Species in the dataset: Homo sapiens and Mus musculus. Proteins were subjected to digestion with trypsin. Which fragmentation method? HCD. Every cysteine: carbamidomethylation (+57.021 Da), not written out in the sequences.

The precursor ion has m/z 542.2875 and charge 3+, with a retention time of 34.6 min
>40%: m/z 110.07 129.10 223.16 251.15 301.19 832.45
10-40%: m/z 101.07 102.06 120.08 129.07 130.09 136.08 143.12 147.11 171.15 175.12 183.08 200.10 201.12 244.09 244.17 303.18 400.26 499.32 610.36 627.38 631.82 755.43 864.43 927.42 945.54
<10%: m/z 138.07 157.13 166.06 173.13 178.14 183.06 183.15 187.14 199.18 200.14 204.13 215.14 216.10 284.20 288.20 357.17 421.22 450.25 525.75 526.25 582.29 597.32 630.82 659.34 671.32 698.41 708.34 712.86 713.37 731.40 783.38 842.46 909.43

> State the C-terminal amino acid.
Lysine (K).

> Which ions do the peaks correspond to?
147.11 y1 +K; 244.17 y2 +P; 301.19 y3 +G; 400.26 y4 +V; 499.32 y5 +V; 627.38 y6 +Q; 698.41 y7 +A; 842.46 y9 +SG; 713.37 y14²⁺; 200.10 b2 +AQ; 450.25 b4 +IH; 597.32 b5 +F; 783.38 b7 +EG; 927.42 b9 +SG; 129.10 y1-H2O; 130.09 y1-NH3; 610.36 y6-NH3; 183.08 b2-NH3; 708.34 b6-H2O; 909.43 b9-H2O; 129.07 internal GA; 216.10 internal SGA; 223.16 internal IH-CO; 251.15 internal IH; 101.07 imm Q; 102.06 imm E; 110.07 imm H; 120.08 imm F

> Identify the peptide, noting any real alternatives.
AQIHFEGSGAQVVGPK, secure, 99%

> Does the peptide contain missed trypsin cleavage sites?
Missed sites: 0.

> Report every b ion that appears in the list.
b2, b4, b5, b7 and b9.

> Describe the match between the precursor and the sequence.
That is an error of +2.3 ppm, since the calculated m/z is 542.2862.